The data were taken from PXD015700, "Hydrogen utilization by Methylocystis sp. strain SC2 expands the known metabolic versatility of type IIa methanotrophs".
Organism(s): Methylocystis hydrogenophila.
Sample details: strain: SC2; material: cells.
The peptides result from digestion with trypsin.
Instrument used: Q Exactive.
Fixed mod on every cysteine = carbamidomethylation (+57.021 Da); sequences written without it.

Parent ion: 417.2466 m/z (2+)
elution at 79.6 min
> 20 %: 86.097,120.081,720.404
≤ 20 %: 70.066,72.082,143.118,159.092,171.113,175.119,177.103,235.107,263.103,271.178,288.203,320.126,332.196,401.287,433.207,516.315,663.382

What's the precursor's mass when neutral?
832.479 Da. Working: subtract the proton mass 1.00728 from the m/z, then multiply by 2.

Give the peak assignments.
86.097 = L/I immonium, 120.081 = F immonium, 143.118 = a2, 171.113 = b2, 175.119 = y1, 235.107 = int FD-28, 263.103 = int FD, 271.178 = y2-17, 288.203 = y2, 320.126 = int GFD, 332.196 = y5^2, 401.287 = y3, 433.207 = b4, 516.315 = y4, 663.382 = y5, 720.404 = y6

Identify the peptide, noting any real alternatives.
* LGFDILR, confident, 99%

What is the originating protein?
FAD-binding protein (EHO51_10205, A0A3G8M5D9, Methylocystis rosea), residues 410 to 416; the same sequence is also encoded elsewhere (other genes: 1).

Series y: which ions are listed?
y1, y2, y3, y4, y5 and y6.

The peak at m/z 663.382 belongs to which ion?
What appears at m/z 663.382 is y5, namely the last 5 residues (FDILR), charge 1+.